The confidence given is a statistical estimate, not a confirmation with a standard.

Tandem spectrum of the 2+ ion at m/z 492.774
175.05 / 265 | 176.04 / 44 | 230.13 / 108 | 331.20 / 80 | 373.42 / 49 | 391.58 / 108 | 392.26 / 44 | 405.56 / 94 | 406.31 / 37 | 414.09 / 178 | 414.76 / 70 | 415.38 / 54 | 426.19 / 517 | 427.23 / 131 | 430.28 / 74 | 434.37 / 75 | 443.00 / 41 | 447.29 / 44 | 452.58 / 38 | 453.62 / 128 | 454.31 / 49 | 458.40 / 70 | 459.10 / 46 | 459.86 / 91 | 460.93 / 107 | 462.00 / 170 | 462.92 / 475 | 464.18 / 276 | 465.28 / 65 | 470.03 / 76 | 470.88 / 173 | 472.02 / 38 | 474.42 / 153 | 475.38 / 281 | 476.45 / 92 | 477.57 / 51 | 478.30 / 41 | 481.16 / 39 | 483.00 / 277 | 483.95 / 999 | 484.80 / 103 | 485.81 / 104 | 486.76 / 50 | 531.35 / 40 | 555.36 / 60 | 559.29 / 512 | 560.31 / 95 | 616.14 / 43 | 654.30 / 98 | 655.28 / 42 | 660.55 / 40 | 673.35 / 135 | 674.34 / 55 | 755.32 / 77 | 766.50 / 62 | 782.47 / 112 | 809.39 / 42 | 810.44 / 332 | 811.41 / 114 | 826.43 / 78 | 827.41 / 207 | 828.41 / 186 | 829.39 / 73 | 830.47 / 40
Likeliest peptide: (+229.16)-TVEGGHR
P(correct): 99%
Formula: C38[13C]4H70N13[15N]O13
Calculated monoisotopic mass: 983.5351 Da
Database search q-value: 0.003
Protein match: Prohibitin-2 (PHB2, Q99623)
Taxon: Homo sapiens
Precursor neutral mass: 983.533 Da
Residues whose order the peaks leave open: none
Ions assigned: {"y1": 175.05, "y4": 426.19, "y5": 555.36, "y6": 654.30, "b1": 331.20, "b2": 430.28, "b3": 559.29, "b5": 673.35, "b6": 810.44, "a3": 531.35, "prec-H2O++": 483.95, "y4 M+1": 427.23, "b3 M+1": 560.31, "b5 M+1": 674.34, "b6 M+1": 811.41}

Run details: Biological source: Homo sapiens. The study evaluates how alkyl and aryl diazirine photoaffinity probes label amino acids, single proteins and the whole cell proteome. Neuroblastoma cells were treated with a panel of diazirine probes, irradiated, and labelled proteins were click-tagged with biotin, enriched and quantified by TMT multiplexing. Cleaved with trypsin. Fragmentation: CID; instrument: Orbitrap Fusion. The fragment scans are low resolution (about ±0.5 m/z).